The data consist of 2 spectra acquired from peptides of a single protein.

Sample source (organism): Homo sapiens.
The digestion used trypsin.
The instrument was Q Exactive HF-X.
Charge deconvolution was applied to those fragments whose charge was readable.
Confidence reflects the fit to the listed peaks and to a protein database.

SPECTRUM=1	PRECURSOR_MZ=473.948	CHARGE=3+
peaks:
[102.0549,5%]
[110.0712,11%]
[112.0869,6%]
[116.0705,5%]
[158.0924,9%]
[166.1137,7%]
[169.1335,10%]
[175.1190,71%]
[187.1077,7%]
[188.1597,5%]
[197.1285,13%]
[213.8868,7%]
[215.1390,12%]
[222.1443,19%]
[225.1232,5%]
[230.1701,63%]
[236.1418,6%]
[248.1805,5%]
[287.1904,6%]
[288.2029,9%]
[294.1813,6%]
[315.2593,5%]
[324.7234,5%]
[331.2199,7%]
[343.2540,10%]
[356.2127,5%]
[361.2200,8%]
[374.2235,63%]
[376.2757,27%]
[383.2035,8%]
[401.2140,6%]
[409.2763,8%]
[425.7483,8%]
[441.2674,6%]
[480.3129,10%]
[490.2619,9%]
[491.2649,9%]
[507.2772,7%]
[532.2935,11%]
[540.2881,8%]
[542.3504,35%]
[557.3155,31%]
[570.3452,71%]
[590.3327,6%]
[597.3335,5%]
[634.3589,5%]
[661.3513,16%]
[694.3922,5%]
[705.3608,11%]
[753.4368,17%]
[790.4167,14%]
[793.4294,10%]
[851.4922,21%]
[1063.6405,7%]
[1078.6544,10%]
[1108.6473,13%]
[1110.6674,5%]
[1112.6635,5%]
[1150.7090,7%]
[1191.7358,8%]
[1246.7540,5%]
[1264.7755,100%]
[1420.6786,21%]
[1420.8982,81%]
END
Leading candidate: (tmt)-GSPVPPVPERR
Probability correct: 0.99
Peak annotations:
y_1: 175.1190
y_2: 331.2199
y_2 2+: 166.1137
y_4: 557.3155
y_6: 753.4368
y_7 2+: 425.7483
b_1: 287.1904
b_2: 374.2235
b_4: 570.3452
y_1-NH3: 158.0924
y_4-NH3: 540.2881
b_2-H2O: 356.2127
a_4: 542.3504
int(PVP): 294.1813
int(PER): 383.2035
imm(E): 102.0549
imm(R-NH3): 112.0869
whole tag: 230.1701

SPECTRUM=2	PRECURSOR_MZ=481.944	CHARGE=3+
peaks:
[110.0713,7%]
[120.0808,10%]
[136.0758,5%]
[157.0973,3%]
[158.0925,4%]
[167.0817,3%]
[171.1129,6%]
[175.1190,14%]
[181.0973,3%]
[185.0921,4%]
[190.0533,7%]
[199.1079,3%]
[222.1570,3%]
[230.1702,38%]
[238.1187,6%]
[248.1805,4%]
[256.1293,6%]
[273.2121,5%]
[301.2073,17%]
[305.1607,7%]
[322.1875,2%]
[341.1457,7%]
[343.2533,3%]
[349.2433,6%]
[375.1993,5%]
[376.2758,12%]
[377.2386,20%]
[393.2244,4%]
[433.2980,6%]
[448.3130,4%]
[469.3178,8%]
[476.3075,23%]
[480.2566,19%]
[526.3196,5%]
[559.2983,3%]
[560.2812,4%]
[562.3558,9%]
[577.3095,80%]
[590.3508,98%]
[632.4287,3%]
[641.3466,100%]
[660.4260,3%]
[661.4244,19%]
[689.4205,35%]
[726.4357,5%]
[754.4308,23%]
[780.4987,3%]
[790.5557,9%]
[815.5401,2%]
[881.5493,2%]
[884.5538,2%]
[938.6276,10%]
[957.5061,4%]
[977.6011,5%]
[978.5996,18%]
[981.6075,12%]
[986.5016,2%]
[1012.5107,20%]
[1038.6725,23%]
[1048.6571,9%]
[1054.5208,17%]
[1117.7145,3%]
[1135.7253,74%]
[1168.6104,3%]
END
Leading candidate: (tmt)-APAGDLLPSAFR
Probability correct: 0.99
Peak annotations:
y_1: 175.1190
y_2: 322.1875
y_3: 393.2244
y_4: 480.2566
y_5: 577.3095
b_1: 301.2073
b_4: 526.3196
b_5: 641.3466
b_6: 754.4308
y_1-NH3: 158.0925
y_2-NH3: 305.1607
y_5-H2O: 559.2983
y_5-NH3: 560.2812
a_1: 273.2121
a_6: 726.4357
int(PSA-H2O): 238.1187
int(PSA): 256.1293
int(PAGD): 341.1457
imm(F): 120.0808
whole tag: 230.1702

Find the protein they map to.
Protein FAM83H (FAM83H, Q6ZRV2).

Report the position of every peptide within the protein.
APAGDLLPSAFR (620-631), GSPVPPVPERR (913-923).

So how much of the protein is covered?
23 of 1179 residues covered (2%).